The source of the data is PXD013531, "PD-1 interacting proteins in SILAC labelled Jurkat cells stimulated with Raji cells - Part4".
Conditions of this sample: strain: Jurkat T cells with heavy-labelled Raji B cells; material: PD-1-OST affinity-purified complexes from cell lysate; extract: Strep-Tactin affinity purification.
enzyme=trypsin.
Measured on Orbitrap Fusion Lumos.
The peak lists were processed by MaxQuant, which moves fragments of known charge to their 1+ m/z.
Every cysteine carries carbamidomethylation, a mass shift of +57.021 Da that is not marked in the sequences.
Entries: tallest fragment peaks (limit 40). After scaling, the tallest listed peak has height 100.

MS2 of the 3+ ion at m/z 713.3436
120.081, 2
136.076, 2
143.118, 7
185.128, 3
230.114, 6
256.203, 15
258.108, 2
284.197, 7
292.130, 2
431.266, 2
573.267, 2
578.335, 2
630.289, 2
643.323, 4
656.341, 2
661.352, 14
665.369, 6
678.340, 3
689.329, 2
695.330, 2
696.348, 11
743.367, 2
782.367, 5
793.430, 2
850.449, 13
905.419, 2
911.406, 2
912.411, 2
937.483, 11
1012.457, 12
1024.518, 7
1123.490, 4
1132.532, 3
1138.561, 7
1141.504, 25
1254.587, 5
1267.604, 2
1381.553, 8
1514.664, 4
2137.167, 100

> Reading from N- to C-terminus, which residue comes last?
Arginine, written R.

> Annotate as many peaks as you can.
y1 at 185.128 | y2 at 284.197 | y3 at 431.266 | y4 at 578.335 | y5 at 665.369 | y6 at 793.430 | y7 at 850.449 | y8 at 937.483 | y9 at 1024.518 | y10 at 1138.561 | y11 at 1267.604 | b2 at 230.114 | b5 at 573.267 | b6 at 630.289 | b7 at 743.367 | y12-H2O(2+) at 689.329 | immonium F at 120.081

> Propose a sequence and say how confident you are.
TQSQQGLQENSSGQSFFVR(+10.01) (prob. 99%)

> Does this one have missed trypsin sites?
Missed cleavages: none.

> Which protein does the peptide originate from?
B-cell receptor CD22 (CD22, P20273), residues 715 to 733.

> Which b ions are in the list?
b2, b5, b6 and b7.